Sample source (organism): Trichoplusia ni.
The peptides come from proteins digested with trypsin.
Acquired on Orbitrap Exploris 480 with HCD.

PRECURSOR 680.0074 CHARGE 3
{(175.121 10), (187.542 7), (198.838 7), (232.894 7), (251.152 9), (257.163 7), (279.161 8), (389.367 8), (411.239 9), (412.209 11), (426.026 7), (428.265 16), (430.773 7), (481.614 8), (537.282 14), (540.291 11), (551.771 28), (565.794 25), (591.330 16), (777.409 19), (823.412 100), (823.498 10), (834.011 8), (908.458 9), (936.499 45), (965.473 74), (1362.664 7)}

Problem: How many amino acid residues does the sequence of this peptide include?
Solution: 18 amino acid residues.

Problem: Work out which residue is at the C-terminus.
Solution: Arginine (R).

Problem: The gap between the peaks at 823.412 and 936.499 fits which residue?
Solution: They sit 113.087 apart, and that matches leucine or isoleucine (L/I) (residue mass 113.084).

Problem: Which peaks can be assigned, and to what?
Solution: [(175.121, "y1 +R"), (428.265, "y4 +PGV"), (591.330, "y5 +Y"), (777.409, "y6 +W"), (908.458, "y7 +M"), (965.473, "y8 +G"), (551.771, "y9++ +H"), (540.291, "b5"), (823.412, "b8 +PAD"), (412.209, "b8++"), (936.499, "b9 +L"), (537.282, "b10++ +H"), (565.794, "b11++ +G"), (257.163, "y2-NH3"), (411.239, "y4-NH3"), (251.152, "LH internal")]

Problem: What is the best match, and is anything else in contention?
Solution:
- RPQASPADLHGMWYPGVR (confidence 0.99)

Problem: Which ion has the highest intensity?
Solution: It is b8 at m/z 823.412: the first 8 residues (RPQASPAD), charge 1+.

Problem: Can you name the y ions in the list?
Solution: y1, y4, y5, y6, y7, y8 and y9.

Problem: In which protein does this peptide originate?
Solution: Conserved oligomeric Golgi complex subunit 3 (LOC113496363, A0A7E5VSN1), residues 506 to 523.